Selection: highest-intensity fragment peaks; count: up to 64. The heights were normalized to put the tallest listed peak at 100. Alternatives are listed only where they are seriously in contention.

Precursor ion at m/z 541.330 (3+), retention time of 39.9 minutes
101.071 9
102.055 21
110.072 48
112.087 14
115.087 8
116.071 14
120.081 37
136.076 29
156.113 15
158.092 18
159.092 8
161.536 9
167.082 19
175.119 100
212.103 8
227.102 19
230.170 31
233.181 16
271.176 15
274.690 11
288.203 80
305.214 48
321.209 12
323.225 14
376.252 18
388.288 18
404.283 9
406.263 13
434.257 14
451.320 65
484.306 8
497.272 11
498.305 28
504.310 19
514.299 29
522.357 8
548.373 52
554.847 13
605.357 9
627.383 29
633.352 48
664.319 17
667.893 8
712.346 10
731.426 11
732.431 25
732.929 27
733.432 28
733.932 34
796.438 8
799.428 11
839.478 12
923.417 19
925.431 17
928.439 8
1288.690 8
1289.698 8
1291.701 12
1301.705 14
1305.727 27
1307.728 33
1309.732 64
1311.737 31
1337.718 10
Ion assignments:
* 102.055 = imm(E)
* 112.087 = imm(R-NH3)
* 158.092 = y1-NH3
* 175.119 = y1
* 271.176 = y2-NH3
* 288.203 = y2
* 305.214 = intact tag
* 406.263 = a1
* 434.257 = b1
* 497.272 = y4-NH3
* 498.305 = b3²⁺
* 514.299 = y4
* 554.847 = b4²⁺
* 627.383 = y5
* 667.893 = b6²⁺
Matches:
  [TMTpro]-EK[TMTpro]EIPELR 0.98
Chemical formula: C60[13C]14H126N14[15N]4O21
Matched intensity: 31%
Backbone bonds with an ion: 5 of 7
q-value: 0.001
Observed mass: 1620.968 Da
Order not shown by the fragments: K2-E3, P5-E6

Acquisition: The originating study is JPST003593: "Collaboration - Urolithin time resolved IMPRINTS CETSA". Sampled organism(s): Homo sapiens. For digestion, trypsin was used. Spectra were acquired by HCD fragmentation; the instrument was Q Exactive.